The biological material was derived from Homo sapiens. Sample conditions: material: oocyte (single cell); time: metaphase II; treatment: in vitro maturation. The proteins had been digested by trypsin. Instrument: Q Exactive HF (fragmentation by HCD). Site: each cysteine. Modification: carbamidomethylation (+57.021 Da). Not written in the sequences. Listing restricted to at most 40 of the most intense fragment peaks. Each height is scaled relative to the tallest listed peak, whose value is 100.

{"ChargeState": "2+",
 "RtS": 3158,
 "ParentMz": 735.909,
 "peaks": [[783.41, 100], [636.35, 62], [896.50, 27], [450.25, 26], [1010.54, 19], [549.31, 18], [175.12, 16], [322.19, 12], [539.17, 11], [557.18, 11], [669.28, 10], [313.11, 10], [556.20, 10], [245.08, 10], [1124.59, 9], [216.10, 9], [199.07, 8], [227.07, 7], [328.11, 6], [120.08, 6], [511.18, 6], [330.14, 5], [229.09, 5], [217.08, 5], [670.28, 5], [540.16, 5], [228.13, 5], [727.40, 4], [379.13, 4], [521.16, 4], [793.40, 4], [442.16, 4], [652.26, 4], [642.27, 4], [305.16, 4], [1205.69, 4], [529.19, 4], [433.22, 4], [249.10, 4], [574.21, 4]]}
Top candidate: QHAWLPLTIEIK, carrying a sodium ion in place of a proton (+21.982 Da) at an undetermined site
Confidence: 0.40
Runners-up: ARM[+15.9949]ALSFSRFLR, probability 0.20
Measured neutral mass: 1469.803 Da
Marked peaks for the leading candidate: 727.40 -> prec-NH3^2 | 1205.69 -> y10 | 249.10 -> b2-NH3